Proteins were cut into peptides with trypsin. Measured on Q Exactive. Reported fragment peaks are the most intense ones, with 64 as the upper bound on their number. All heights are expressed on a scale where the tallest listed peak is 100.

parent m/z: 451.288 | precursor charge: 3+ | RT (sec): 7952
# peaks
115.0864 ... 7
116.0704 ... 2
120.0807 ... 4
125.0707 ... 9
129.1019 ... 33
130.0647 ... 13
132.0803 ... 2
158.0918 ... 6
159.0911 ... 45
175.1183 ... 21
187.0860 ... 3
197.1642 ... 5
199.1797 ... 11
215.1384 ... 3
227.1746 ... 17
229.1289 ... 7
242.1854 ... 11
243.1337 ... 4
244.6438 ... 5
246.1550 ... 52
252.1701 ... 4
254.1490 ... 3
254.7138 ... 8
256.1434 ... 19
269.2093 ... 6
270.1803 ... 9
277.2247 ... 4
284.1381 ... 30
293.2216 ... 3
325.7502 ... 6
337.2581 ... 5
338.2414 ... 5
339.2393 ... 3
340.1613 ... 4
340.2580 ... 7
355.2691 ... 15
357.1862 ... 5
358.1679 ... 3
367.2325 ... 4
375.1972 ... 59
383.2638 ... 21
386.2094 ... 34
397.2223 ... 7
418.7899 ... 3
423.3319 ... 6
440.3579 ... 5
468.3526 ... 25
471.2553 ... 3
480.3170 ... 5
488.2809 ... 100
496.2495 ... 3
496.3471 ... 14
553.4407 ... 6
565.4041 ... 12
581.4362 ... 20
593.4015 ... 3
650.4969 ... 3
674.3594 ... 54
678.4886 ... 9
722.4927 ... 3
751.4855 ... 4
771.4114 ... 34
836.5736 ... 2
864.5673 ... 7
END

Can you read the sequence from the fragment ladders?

The precursor's neutral mass is 1350.842 Da, given m/z 451.288 and charge 3+.

The y-ion series, read from the C-terminus, with a start of 19.018 (water plus a proton):
y1 175.1183: +156.1005 = R
y2 246.1550: +71.0367 = A
y3 375.1972: +129.0422 = E
y4 488.2809: +113.0837 = L/I
y5 674.3594: +186.0785 = W
y6 771.4114: +97.0520 = P
Step from the final y ion to the whole peptide (MH+): 580.44 = a stretch of undetermined residues

We read the b series from the N-terminus, starting from a proton (1.007):
b2 242.1854: +241.1781 = a gap (could be K + L/I, in either order)
b3 355.2691: +113.0837 = L/I
b4 468.3526: +113.0835 = L/I
b5 581.4362: +113.0836 = L/I
b6 678.4886: +97.0524 = P
b7 864.5673: +186.0787 = W

Reading, N- to C-terminus: [241.1781]LLLPWLEAR (unresolved stretches are given as masses). Read L as L or I.

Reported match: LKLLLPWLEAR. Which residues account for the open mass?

241.1781: LK, 241.179 by calculation
The whole peptide comes to 1350.839 Da, against 1350.842 measured.

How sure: 0.98
Interpreted peaks:
175.1183	y1
246.1550	y2
375.1972	y3
488.2809	y4
244.6438	y4++
674.3594	y5
771.4114	y6
386.2094	y6++
242.1854	b2
355.2691	b3
468.3526	b4
581.4362	b5
678.4886	b6
864.5673	b7
158.0918	y1-NH3
229.1289	y2-NH3
357.1862	y3-H2O
358.1679	y3-NH3
471.2553	y4-NH3
337.2581	b3-H2O
338.2414	b3-NH3
440.3579	a4
553.4407	a5
650.4969	a6
836.5736	a7
199.1797	int LL-CO
215.1384	int LE-CO
227.1746	int LL
243.1337	int LE
256.1434	int PW-CO
284.1381	int PW
340.2580	int LLL
397.2223	int LPW
159.0911	immonium W